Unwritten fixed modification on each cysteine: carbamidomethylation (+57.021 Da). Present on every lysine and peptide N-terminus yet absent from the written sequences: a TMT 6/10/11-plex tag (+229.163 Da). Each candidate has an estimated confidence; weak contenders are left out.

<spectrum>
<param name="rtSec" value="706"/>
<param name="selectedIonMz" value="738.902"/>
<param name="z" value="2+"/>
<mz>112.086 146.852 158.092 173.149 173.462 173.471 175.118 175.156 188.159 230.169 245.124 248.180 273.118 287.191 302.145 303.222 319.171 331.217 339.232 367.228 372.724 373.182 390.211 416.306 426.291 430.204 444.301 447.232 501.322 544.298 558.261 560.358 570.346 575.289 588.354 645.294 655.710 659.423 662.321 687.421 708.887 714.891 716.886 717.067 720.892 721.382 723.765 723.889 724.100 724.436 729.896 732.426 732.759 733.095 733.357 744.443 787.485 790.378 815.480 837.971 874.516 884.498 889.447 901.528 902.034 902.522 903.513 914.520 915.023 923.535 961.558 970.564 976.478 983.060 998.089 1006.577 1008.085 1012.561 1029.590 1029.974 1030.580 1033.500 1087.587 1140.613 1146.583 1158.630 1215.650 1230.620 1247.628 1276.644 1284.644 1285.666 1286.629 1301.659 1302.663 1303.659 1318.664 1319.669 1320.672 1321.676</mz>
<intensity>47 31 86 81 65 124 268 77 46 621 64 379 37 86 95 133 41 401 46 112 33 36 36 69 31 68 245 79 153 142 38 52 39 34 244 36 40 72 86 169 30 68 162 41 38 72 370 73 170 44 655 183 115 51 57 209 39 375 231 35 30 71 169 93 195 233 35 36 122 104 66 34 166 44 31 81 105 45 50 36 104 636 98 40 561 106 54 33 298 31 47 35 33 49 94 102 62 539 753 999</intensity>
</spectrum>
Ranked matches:
* TLGSVGASQGAGSR (prob. 0.99)
Modified residues: only the fixed ones
Intensity explained: 50%
Bond coverage: 13 of 13
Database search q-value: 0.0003
Organism: Chaetomium thermophilum
Order not fixed by the main ion series: none
Fragment ions: 175.118 (y1), 319.171 (y3), 390.211 (y4), 447.232 (y5), 575.289 (y6), 662.321 (y7), 733.357 (y8), 790.378 (y9), 889.447 (y10), 976.478 (y11), 1033.500 (y12), 1146.583 (y13), 331.217 (b1), 444.301 (b2), 501.322 (b3), 588.354 (b4), 687.421 (b5), 744.443 (b6), 815.480 (b7), 1030.580 (b9), 1087.587 (b10), 1158.630 (b11), 1215.650 (b12), 158.092 (y1-NH3), 245.124 (y2-NH3), 302.145 (y3-NH3), 373.182 (y4-NH3), 430.204 (y5-NH3), 558.261 (y6-NH3), 645.294 (y7-NH3), 426.291 (b2-H2O), 570.346 (b4-H2O), 884.498 (b8-H2O), 1012.561 (b9-H2O), 1140.613 (b11-H2O), 1285.666 (b13-NH3), 303.222 (a1), 416.306 (a2), 560.358 (a4), 659.423 (a5), 787.485 (a7), 729.896 (parent-H2O²⁺), 273.118 (int. SQG), 112.086 (imm. R-NH3), 230.169 (intact tag)

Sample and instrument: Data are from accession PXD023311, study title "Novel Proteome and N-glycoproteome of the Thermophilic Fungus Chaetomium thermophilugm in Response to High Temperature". Sample: Thermochaetoides thermophila. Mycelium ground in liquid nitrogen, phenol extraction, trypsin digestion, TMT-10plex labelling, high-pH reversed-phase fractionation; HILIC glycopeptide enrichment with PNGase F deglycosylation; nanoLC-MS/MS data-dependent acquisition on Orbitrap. Experimental condition: strain: CGMCC 3.17990; material: mycelium; medium: CCM medium; time: 3 days growth; temperature: 30, 50 and 55 °C mixed in one TMT set; fraction: 18. Enzyme used for proteolysis: trypsin. For these measurements the instrument was Q Exactive Plus and fragmentation was done by HCD.